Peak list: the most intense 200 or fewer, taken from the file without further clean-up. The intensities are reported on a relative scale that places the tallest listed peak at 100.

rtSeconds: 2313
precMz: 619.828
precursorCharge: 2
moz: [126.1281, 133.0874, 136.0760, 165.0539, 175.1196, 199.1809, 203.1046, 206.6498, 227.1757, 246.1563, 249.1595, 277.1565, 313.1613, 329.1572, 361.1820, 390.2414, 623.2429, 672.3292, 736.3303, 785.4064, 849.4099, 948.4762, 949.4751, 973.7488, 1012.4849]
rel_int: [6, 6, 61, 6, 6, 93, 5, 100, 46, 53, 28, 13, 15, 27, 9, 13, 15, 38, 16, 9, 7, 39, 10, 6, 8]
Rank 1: LIYLLM(+15.99)DDAR, 99%
Chemical formula: C55H91N13O17S; Calculated mass: 1237.6377 Da; Bond coverage: 7 of 9; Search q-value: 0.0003; Precursor neutral mass: 1237.641 Da
Fragment matches:
136.0760  imm Y
175.1196  y(1)
199.1809  a(2)
227.1757  b(2)
246.1563  y(2)
249.1595  int IY-CO
277.1565  int IY
361.1820  y(3)
390.2414  b(3)
623.2429  y(5)
672.3292  y(6)-CH4SO
736.3303  y(6)
849.4099  y(7)
948.4762  y(8)-CH4SO
949.4751  y(8)-CH4SO iso1
1012.4849  y(8)

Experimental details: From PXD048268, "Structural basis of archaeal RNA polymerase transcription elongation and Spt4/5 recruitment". The sample comes from Pyrococcus furiosus. Conditions of this sample: strain: HisOnly; material: His-tag affinity eluate from cell lysate; genotype: plasmid expressing 6xHis-tag only; treatment: pulldown bait: His-tag only (control); time: 12 hours growth; medium: half-strength SME with yeast extract, peptone, pyruvate; setting: 95 °C, anaerobic. Protease: trypsin. Mass spectrometer used: Q Exactive HF.